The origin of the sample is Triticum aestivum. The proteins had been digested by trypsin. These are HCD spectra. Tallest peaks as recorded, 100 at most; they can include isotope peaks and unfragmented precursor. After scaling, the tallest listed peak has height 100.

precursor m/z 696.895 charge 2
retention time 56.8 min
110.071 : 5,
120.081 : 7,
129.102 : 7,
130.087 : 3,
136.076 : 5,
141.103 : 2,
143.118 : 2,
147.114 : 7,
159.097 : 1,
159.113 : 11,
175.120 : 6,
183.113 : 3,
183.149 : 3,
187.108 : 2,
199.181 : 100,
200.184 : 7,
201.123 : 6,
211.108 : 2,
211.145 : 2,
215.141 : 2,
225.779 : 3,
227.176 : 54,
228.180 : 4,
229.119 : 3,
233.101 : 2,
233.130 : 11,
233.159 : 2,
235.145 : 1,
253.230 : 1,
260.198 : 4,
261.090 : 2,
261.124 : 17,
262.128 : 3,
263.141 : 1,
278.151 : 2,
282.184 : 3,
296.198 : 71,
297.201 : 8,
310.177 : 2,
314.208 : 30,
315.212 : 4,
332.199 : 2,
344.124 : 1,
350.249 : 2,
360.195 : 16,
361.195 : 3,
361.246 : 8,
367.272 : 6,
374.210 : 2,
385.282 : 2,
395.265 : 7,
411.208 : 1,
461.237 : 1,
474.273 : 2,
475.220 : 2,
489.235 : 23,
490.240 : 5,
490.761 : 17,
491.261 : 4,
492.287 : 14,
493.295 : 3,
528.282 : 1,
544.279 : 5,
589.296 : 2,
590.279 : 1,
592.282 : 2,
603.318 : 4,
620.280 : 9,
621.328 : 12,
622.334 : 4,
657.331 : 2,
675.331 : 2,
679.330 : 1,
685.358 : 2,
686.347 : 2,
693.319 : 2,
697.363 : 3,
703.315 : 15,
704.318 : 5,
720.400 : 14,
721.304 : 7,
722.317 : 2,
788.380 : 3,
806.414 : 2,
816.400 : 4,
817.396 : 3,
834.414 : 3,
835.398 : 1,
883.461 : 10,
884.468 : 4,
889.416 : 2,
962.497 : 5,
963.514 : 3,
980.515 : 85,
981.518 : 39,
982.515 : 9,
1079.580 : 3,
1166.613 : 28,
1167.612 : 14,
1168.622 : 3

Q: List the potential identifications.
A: LISVPYVEMTLK
Est. probability: 99%

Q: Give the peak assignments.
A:
y1+ 147.114
y2+ 260.198
y3+ 361.246
y4+ 492.287
y5+ 621.328
y6+ 720.400
y7+ 883.461
y8+ 980.515
y8++ 490.761
y9+ 1079.580
y10+ 1166.613
b2+ 227.176
b3+ 314.208
y1-H2O+ 129.102
y1-NH3+ 130.087
y4-H2O+ 474.273
y5-H2O+ 603.318
y8-H2O+ 962.497
b3-H2O+ 296.198
b4-H2O+ 395.265
a2+ 199.181
int(SV-CO) 159.113
int(IS-H2O) 183.113
int(SV) 187.108
int(IS) 201.123
int(VE-H2O) 211.108
int(TL) 215.141
int(VE) 229.119
int(PY-CO) 233.130
int(YV-CO) 235.145
int(EM) 261.090
int(PY) 261.124
int(YV) 263.141
int(VPY) 360.195
int(EMTL) 475.220
int(PYVE) 489.235
int(PYVEM) 620.280
immonium Y 136.076
a2+ 13C 200.184
b2+ 13C 228.180
int(PY) 13C 262.128
b3-H2O+ 13C 297.201
b3+ 13C 315.212
int(VPY) 13C 361.195
int(PYVE) 13C 490.240
y8++ 13C 491.261
y4+ 13C 493.295
y5+ 13C 622.334
y7+ 13C 884.468
y8+ 13C 981.518
y8+ 13C2 982.515
y10+ 13C 1167.612
y10+ 13C2 1168.622

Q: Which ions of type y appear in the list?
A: y1, y2, y3, y4, y5, y6, y7, y8, y9 and y10.

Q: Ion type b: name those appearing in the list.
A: b2 and b3.